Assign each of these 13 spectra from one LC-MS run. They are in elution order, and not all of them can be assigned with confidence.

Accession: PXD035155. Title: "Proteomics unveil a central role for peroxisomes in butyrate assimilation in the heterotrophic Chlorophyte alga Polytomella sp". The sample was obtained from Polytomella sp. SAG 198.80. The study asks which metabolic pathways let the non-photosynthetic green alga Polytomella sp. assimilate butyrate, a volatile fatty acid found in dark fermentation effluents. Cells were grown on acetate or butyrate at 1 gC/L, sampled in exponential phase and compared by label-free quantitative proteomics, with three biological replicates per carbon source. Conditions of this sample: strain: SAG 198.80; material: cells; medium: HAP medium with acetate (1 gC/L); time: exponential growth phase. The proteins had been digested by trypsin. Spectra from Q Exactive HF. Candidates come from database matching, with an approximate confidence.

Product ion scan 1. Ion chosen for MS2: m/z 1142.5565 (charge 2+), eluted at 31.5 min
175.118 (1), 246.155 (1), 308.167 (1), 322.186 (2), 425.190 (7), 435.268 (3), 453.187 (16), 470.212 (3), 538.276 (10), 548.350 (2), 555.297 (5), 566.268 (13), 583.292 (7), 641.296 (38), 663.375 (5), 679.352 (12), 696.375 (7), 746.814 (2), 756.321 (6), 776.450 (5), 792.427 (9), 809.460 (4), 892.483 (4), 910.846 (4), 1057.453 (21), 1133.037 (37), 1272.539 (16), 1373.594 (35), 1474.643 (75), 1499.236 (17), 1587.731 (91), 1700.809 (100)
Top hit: QFGHIILTTSQGIMDHEEAR isolated at M+1 0.99
Residues the ladder does not order: Q1-H4, S10-Q11, G12-M14, H16-E18
What each peak is:
- 175.118: y1
- 246.155: y2
- 641.296: y5
- 756.321: y6
- 1057.453: y9
- 1272.539: y11
- 1373.594: y12
- 1474.643: y13
- 1587.731: y14
- 1700.809: y15
- 470.212: b4
- 583.292: b5
- 696.375: b6
- 809.460: b7
- 453.187: b4-17
- 566.268: b5-17
- 679.352: b6-17
- 792.427: b7-17
- 892.483: b8-18
- 555.297: a5
- 1133.037: prec-18^2
- 308.167: internal-GHI

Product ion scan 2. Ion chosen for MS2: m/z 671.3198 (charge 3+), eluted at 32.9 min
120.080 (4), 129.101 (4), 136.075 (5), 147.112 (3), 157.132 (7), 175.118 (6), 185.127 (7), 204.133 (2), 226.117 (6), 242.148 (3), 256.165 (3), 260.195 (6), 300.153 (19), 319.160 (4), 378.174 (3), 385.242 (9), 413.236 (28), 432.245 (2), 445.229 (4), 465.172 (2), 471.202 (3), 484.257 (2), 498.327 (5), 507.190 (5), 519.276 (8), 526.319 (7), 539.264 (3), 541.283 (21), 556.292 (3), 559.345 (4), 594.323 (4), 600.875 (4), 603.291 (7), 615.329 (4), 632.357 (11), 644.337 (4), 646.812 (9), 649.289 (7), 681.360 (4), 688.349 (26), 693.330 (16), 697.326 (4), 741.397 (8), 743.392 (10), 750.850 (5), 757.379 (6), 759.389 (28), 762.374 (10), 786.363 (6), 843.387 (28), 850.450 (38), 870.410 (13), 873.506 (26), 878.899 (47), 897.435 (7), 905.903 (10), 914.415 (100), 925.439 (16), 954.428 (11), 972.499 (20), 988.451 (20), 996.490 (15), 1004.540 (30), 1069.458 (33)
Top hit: ALAANADLYVNDAFGTAHR with a sodium ion in place of a proton (+21.982 Da) (unlocalised) 0.90
What each peak is:
- 175.118: y1
- 484.257: y4
- 541.283: y5
- 688.349: y6
- 759.389: y7
- 988.451: y9
- 750.850: y13^2
- 786.363: y14^2
- 843.387: y15^2
- 878.899: y16^2
- 914.415: y17^2
- 185.127: b2
- 256.165: b3
- 649.289: b7
- 762.374: b8
- 925.439: b9
- 905.903: y17-17^2
- 157.132: a2
- 897.435: a9
- 120.080: F immonium
- 136.075: Y immonium

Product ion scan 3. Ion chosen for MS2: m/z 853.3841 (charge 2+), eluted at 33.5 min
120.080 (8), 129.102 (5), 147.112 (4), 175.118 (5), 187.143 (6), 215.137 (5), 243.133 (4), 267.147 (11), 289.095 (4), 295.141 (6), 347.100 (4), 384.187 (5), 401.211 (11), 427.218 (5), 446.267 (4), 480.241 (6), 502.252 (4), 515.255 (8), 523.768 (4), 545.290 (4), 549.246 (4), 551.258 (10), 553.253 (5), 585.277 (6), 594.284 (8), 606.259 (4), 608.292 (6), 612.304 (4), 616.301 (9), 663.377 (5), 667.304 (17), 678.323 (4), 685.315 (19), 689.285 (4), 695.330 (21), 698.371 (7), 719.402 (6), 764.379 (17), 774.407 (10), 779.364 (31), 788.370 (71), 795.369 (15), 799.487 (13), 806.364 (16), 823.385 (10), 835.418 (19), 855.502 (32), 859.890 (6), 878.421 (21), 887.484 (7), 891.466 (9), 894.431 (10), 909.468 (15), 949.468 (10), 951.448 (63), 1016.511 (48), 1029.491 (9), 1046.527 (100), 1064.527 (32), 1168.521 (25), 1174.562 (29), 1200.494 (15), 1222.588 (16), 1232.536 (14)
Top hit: FFGC[+57.0215]ELGAQTNFDAK isolated at M+1 0.99
Residues the ladder does not order: G3-E5, F12-A14
What each peak is:
- 147.112: y1
- 480.241: y4
- 594.284: y5
- 695.330: y6
- 823.385: y7
- 894.431: y8
- 951.448: y9
- 1064.527: y10
- 295.141: b2
- 129.102: y1-18
- 806.364: y7-17
- 1046.527: y10-18
- 523.768: y10-18^2
- 267.147: a2
- 347.100: internal-GC[+57.0215]E
- 120.080: F immonium

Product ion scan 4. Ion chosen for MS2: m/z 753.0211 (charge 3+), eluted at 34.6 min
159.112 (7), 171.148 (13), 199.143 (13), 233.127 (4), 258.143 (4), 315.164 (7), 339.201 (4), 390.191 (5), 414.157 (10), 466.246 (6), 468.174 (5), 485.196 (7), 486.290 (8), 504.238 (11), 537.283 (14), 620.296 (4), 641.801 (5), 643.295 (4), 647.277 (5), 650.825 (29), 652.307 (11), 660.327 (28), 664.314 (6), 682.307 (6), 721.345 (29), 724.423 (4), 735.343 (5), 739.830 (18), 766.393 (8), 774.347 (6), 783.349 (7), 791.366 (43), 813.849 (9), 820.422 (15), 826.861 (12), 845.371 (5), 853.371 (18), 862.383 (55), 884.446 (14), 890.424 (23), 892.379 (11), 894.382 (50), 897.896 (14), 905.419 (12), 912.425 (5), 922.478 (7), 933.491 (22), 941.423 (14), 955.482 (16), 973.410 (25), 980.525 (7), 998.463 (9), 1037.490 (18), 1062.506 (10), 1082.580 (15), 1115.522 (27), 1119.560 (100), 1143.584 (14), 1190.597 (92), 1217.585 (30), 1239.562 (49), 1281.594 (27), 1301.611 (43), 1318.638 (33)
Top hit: VVISAPSNDAPM[+15.9949]FVMGVNNEK plus a sodium ion in place of a proton (+21.982 Da), site not determined 0.90
What each peak is:
- 390.191: y3
- 504.238: y4
- 660.327: y6
- 791.366: y7
- 890.424: y8
- 1037.490: y9
- 1281.594: y11
- 894.382: y16^2
- 973.410: y18^2
- 199.143: b2
- 905.419: b9
- 258.143: y2-18
- 643.295: y6-17
- 774.347: y7-17
- 1217.585: y11-64
- 862.383: y16-64^2
- 941.423: y18-64^2
- 171.148: a2

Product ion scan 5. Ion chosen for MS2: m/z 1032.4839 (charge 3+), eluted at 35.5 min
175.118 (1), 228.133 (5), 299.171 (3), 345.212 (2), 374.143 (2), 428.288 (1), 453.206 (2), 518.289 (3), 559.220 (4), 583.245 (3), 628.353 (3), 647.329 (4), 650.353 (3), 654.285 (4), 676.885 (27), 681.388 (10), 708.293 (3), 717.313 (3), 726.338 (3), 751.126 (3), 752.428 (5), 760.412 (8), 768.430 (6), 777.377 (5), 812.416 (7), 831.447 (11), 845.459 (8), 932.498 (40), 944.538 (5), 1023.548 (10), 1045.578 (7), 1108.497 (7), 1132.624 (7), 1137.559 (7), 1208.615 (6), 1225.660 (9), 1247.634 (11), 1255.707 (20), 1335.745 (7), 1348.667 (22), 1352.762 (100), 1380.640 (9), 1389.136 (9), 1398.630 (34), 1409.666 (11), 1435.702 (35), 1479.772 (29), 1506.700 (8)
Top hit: VQAPSSSSHPSSSSSSSASTDSLTALEETLR isolated at M+2 0.90
Residues the ladder does not order: V1-Q2, P4-A18, E28-L30
What each peak is:
- 175.118: y1
- 518.289: y4
- 647.329: y5
- 760.412: y6
- 831.447: y7
- 932.498: y8
- 1045.578: y9
- 1132.624: y10
- 1247.634: y11
- 1348.667: y12
- 1435.702: y13
- 228.133: b2
- 299.171: b3
- 1389.136: y28-18^2
- 726.338: b8-18
- 583.245: internal-PSSSSH

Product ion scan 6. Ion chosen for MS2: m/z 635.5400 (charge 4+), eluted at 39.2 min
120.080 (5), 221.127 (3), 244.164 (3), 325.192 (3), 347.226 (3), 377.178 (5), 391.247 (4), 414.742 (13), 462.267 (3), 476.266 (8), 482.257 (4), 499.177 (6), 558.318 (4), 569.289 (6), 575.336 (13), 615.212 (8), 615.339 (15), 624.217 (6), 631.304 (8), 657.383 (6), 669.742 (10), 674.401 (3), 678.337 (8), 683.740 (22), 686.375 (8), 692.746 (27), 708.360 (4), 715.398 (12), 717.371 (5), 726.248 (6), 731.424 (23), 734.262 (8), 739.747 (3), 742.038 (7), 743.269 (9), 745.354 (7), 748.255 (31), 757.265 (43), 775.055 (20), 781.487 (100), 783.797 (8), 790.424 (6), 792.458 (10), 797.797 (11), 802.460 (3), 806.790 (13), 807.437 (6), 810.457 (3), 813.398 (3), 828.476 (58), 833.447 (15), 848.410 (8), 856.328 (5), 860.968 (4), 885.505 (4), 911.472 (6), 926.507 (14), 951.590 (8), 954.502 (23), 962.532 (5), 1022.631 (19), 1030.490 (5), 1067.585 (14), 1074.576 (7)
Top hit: ENTEGEYSGLEHEVVPGVVESLK and a calcium ion in place of two protons (+37.947 Da), position not fixed by the fragments 0.40; another sequence or form 0.60
What each peak is:
- 347.226: y3
- 476.266: y4
- 575.336: y5
- 674.401: y6
- 731.424: y7
- 828.476: y8
- 414.742: y8^2
- 692.746: b12^2
- 757.265: b13^2
- 806.790: b14^2
- 856.328: b15^2
- 657.383: y6-17
- 810.457: y8-18
- 683.740: b12-18^2
- 748.255: b13-18^2
- 797.797: b14-18^2
- 482.257: internal-PGVVE
- 569.289: internal-PGVVES

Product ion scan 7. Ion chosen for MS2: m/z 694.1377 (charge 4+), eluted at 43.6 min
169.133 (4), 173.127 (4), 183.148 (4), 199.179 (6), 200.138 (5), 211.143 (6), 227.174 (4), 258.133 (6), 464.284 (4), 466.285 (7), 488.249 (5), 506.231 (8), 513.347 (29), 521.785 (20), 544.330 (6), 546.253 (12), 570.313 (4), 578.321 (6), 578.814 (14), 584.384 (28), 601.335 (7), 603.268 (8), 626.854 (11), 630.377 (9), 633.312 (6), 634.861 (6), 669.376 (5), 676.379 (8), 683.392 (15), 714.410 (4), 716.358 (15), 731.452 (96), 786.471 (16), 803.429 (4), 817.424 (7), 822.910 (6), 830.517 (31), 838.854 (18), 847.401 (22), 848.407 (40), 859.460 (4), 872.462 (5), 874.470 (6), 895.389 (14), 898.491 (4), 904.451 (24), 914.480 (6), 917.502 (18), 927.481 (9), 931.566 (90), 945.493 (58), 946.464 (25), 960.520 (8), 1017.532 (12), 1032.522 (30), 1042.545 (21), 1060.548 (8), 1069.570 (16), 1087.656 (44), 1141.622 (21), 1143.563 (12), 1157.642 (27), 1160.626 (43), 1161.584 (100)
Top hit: VPPTLKPEHAAPLLC[+47.9847]AGVTVFAPLKR 0.35; another sequence or form 0.65
What each peak is:
- 513.347: y4
- 584.384: y5
- 731.452: y6
- 830.517: y7
- 931.566: y8
- 466.285: y8^2
- 1087.656: y10
- 544.330: y10^2
- 1069.570: y20^2
- 1141.622: b11
- 676.379: b13^2
- 872.462: b17^2
- 200.138: y3-17^2
- 1060.548: y20-18^2
- 169.133: a2
- 506.231: internal-PEHAA
- 546.253: internal-PLLC[+47.9847]A

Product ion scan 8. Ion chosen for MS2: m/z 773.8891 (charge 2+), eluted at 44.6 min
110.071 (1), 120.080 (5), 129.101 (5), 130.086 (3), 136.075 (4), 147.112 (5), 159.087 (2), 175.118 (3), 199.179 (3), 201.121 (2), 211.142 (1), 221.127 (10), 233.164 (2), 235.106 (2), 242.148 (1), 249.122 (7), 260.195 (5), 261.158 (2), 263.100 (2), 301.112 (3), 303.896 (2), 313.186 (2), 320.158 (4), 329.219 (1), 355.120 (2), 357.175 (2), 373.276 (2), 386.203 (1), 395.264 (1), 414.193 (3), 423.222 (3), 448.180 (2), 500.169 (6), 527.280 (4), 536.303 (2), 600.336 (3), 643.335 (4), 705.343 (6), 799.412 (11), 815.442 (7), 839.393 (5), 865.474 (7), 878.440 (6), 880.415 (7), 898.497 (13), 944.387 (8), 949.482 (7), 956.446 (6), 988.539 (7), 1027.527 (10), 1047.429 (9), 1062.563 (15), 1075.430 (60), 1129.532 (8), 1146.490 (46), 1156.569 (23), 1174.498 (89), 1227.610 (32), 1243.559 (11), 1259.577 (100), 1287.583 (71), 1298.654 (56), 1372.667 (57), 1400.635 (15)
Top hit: TFAAEEVSSMVLIK, carrying a sodium ion in place of a proton (+21.982 Da) at an undetermined site 0.90
What each peak is:
- 147.112: y1
- 260.195: y2
- 373.276: y3
- 1227.610: y11
- 1298.654: y12
- 249.122: b2
- 320.158: b3
- 944.387: b9
- 1075.430: b10
- 1174.498: b11
- 1287.583: b12
- 129.101: y1-18
- 130.086: y1-17
- 221.127: a2
- 1047.429: a10
- 120.080: F immonium

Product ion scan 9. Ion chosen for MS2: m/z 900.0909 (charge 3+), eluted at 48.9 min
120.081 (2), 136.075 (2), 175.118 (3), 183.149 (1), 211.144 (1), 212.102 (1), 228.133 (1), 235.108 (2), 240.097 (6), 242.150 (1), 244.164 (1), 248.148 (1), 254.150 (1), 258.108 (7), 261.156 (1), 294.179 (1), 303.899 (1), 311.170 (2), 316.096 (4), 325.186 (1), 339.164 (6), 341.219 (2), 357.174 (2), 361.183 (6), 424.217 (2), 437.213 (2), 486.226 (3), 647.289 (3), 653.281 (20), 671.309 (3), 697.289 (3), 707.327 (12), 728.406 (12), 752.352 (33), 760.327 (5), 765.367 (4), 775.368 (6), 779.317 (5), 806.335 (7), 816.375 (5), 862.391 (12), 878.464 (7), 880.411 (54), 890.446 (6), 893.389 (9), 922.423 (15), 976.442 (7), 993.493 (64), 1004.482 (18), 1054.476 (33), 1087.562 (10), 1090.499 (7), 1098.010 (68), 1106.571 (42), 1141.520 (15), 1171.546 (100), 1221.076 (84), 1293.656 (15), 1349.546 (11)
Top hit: EQVFSTYADNQTSVLIQVYEGER with a sodium ion in place of a proton (+21.982 Da); the site is not settled 0.40; another sequence or form 0.60
What each peak is:
- 175.118: y1
- 361.183: y3
- 653.281: y5
- 752.352: y6
- 880.411: y7
- 993.493: y8
- 1106.571: y9
- 1098.010: y19^2
- 1171.546: y20^2
- 1221.076: y21^2
- 258.108: b2
- 357.174: b3
- 862.391: y7-18
- 240.097: b2-18
- 339.164: b3-18
- 486.226: b4-18
- 228.133: internal-QV
- 235.108: internal-FS
- 242.150: internal-IQ
- 341.219: internal-IQV
- 120.081: F immonium
- 136.075: Y immonium

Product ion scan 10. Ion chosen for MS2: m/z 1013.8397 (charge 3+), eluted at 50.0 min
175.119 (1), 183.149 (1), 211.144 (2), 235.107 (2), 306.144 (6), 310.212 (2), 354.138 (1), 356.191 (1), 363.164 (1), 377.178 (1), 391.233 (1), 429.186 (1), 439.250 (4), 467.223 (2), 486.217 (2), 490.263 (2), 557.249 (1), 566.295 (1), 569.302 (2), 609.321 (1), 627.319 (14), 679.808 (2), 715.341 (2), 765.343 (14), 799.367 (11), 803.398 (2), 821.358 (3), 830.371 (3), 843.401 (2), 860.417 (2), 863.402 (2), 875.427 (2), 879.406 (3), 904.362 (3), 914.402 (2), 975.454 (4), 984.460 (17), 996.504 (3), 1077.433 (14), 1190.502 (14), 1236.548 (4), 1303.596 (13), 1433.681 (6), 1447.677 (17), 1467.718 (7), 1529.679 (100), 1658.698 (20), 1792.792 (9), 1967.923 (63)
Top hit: YAAIAQNAGLVPIVEPEILM[+31.9898]DGDHSIDR 0.90
Mass error: -1.5 ppm
Residues the ladder does not order: Y1-A2, I4-A5, Q6-A8, L10-V11, P12-I13, V14-E15, P16-E17, G22-D23, H24-D27
What each peak is:
- 175.119: y1
- 627.319: y5
- 799.367: y7
- 914.402: y8
- 1077.433: y9
- 1190.502: y10
- 1303.596: y11
- 1529.679: y13
- 765.343: y13^2
- 879.406: y15^2
- 1967.923: y17
- 984.460: y17^2
- 235.107: b2
- 306.144: b3
- 490.263: b5
- 803.398: b8
- 860.417: b9
- 609.321: y5-18
- 363.164: y6-17^2
- 821.358: y14-17^2
- 975.454: y17-18^2
- 715.341: b7-17
- 843.401: b9-17
- 183.149: internal-PI-28
- 211.144: internal-PI
- 310.212: internal-LVP
- 356.191: internal-NAGL
- 439.250: internal-PIVE

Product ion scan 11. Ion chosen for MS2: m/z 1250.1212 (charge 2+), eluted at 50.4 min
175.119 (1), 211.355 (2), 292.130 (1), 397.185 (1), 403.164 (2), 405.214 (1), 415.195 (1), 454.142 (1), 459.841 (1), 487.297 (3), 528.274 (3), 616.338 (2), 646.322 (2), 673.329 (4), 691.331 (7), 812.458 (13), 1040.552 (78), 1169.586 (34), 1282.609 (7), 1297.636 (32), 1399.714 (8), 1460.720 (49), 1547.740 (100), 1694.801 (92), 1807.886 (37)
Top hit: LSAQQYLFSYQEPMPVEQLAR isolated at M+1 0.99
Residues the ladder does not order: L1-Q5, P13-M14, P15-V16, Q18-A20
What each peak is:
- 175.119: y1
- 487.297: y4
- 616.338: y5
- 812.458: y7
- 1040.552: y9
- 1169.586: y10
- 1297.636: y11
- 1460.720: y12
- 1547.740: y13
- 1694.801: y14
- 1807.886: y15
- 528.274: b5
- 691.331: b6
- 673.329: b6-18

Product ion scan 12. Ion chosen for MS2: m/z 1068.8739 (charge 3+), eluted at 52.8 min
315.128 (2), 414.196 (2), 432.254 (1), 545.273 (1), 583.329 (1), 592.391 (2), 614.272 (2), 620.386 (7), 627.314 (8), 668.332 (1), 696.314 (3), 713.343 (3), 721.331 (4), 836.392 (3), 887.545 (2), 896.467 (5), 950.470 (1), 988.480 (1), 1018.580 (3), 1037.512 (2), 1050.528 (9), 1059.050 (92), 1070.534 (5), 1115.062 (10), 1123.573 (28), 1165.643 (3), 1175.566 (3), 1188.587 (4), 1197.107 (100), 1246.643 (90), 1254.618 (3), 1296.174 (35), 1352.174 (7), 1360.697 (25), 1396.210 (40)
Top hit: RVPPAVPGIMFLSGGQSEMEATLNLNAM[+31.9898]NK 0.35; another sequence or form 0.65
What each peak is:
- 836.392: y7
- 1050.528: y9
- 620.386: b6
- 887.545: b9
- 1018.580: b10
- 1165.643: b11
- 583.329: b11^2
- 592.391: a6

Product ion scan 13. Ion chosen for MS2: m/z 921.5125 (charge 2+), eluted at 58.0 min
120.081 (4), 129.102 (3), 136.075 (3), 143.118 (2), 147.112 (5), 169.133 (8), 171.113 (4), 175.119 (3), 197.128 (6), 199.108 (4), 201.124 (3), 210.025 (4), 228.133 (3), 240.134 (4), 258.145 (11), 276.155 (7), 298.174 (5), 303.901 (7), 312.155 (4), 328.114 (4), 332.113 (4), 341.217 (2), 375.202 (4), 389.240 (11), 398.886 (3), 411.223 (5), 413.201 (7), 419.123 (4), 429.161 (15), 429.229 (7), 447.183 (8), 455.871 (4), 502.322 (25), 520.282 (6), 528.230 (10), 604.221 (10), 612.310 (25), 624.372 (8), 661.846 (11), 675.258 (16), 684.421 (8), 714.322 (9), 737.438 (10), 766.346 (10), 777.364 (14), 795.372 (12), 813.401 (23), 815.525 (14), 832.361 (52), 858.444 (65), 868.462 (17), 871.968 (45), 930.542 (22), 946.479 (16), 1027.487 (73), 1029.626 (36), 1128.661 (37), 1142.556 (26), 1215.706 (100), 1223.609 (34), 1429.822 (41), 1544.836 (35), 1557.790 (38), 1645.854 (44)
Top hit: VPTN[+0.9840]DVSVVDLTVLLEK 0.99
Mass error: +3.8 ppm
Residues the ladder does not order: L11-V13
What each peak is:
- 147.112: y1
- 276.155: y2
- 389.240: y3
- 502.322: y4
- 815.525: y7
- 930.542: y8
- 1029.626: y9
- 1215.706: y11
- 1429.822: y13
- 1544.836: y14
- 871.968: y16^2
- 197.128: b2
- 298.174: b3
- 413.201: b4
- 528.230: b5
- 714.322: b7
- 813.401: b8
- 1027.487: b10
- 129.102: y1-18
- 258.145: y2-18
- 684.421: y6-18
- 1223.609: b12-18
- 169.133: a2
- 171.113: internal-PT-28
- 199.108: internal-PT
- 201.124: internal-TV
- 429.161: internal-PTN[+0.9840]D